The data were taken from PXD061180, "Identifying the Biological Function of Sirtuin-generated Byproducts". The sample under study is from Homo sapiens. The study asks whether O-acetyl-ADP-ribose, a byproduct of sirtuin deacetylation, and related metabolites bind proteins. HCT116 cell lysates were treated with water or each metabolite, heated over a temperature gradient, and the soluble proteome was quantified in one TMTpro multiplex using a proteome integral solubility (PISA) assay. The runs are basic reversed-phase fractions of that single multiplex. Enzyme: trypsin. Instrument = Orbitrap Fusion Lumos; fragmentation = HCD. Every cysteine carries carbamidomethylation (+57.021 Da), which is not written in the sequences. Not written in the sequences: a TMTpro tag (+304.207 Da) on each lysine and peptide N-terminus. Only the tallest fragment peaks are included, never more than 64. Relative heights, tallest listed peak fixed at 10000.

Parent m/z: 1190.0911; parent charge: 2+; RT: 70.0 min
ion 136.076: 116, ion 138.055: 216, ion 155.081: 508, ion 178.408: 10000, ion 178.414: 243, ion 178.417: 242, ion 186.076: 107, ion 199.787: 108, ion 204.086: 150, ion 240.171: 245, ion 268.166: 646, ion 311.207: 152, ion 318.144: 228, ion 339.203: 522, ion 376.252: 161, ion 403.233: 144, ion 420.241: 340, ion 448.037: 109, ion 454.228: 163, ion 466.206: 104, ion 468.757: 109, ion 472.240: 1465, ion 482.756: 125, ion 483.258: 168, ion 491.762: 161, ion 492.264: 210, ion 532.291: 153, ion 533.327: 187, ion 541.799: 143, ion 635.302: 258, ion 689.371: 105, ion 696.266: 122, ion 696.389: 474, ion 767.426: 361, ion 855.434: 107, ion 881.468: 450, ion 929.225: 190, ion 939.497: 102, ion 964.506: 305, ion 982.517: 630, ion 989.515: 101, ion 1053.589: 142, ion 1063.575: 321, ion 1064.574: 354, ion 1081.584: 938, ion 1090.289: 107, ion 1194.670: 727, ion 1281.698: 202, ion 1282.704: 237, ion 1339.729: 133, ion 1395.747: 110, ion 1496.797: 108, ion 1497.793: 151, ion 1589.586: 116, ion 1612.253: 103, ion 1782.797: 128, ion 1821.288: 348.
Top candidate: DLYANTVLSGGTTM[Oxidation]YPGIAD (0.99)
Modifications: oxidation on M14 | Chemical formula: C98[13C]7H164N22[15N]2O36S | Monoisotopic mass: 2378.1636 Da | Precursor error: +1.7 ppm | Explained intensity: 38% | Bonds covered: 13 of 19 | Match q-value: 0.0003 | Neutral mass: 2378.168 Da | Order not fixed by the main ion series: T13-M14, P16-D20
Assignments:
ion 136.076: 116 imm(Y), ion 138.055: 216 ?, ion 155.081: 508 ?, ion 178.408: 10000 ?, ion 178.414: 243 ?, ion 178.417: 242 ?, ion 186.076: 107 ?, ion 199.787: 108 ?, ion 204.086: 150 ?, ion 240.171: 245 ?, ion 268.166: 646 PGI internal, ion 311.207: 152 ?, ion 318.144: 228 YPG internal, ion 339.203: 522 PGIA internal, ion 376.252: 161 ?, ion 403.233: 144 ?, ion 420.241: 340 b1, ion 448.037: 109 ?, ion 454.228: 163 y5-18, ion 466.206: 104 ?, ion 468.757: 109 ?, ion 472.240: 1465 y5, ion 482.756: 125 ?, ion 483.258: 168 ?, ion 491.762: 161 ?, ion 492.264: 210 ?, ion 532.291: 153 ?, ion 533.327: 187 b2, ion 541.799: 143 ?, ion 635.302: 258 y6, ion 689.371: 105 ?, ion 696.266: 122 ?, ion 696.389: 474 b3, ion 767.426: 361 b4, ion 855.434: 107 ?, ion 881.468: 450 b5, ion 929.225: 190 ?, ion 939.497: 102 ?, ion 964.506: 305 b6-18, ion 982.517: 630 b6, ion 989.515: 101 ?, ion 1053.589: 142 a7, ion 1063.575: 321 b7-18, ion 1064.574: 354 b7-18 M+1, ion 1081.584: 938 b7, ion 1090.289: 107 ?, ion 1194.670: 727 b8, ion 1281.698: 202 b9, ion 1282.704: 237 b9 M+1, ion 1339.729: 133 ?, ion 1395.747: 110 b11, ion 1496.797: 108 b12, ion 1497.793: 151 b12 M+1, ion 1589.586: 116 ?, ion 1612.253: 103 ?, ion 1782.797: 128 ?, ion 1821.288: 348 ?.